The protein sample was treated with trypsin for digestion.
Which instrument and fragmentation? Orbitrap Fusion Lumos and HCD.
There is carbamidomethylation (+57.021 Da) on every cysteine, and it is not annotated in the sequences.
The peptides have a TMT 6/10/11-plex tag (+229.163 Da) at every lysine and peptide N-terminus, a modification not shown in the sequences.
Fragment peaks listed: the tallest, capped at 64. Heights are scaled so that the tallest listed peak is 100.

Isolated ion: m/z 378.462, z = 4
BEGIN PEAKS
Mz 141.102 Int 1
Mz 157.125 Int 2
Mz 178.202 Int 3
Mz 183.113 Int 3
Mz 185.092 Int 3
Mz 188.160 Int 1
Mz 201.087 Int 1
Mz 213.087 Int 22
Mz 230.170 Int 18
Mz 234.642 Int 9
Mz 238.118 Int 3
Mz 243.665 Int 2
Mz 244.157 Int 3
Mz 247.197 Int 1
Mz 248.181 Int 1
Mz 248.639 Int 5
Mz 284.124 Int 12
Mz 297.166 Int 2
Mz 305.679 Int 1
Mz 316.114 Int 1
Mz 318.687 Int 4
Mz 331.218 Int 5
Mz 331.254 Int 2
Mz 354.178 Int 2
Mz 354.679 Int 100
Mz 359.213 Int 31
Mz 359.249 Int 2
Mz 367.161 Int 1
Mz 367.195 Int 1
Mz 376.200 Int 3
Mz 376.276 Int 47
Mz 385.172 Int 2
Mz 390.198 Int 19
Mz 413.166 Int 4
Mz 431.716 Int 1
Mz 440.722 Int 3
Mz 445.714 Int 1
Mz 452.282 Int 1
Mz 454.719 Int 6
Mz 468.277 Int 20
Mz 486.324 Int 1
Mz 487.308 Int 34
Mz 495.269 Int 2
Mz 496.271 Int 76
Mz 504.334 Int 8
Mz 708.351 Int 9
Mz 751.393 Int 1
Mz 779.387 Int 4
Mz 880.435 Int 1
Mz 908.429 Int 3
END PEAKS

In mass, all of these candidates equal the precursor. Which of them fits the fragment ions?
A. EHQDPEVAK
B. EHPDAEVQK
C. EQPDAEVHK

EHPDAEVQK (B). The b and y ions that match come to 4 for A, 12 for B and 2 for C.

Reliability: 99%
Annotated peaks: int PD-CO 185.09, int AE 201.09, int PD 213.09, cleaved tag 230.17, y2-NH3++ 244.16, b2++ 248.64, int PDA 284.12, b3++ 297.17, int DAE 316.11, a1+ 331.22, b4++ 354.68, b1+ 359.21, y1-NH3+ 359.25, y1+ 376.28, b5++ 390.20, int PDAE 413.17, b6-H2O++ 445.71, b6++ 454.72, a2+ 468.28, y2-H2O+ 486.32, y2-NH3+ 487.31, b2+ 496.27, y2+ 504.33, b4+ 708.35, a5+ 751.39, b5+ 779.39, a6+ 880.44, b6+ 908.43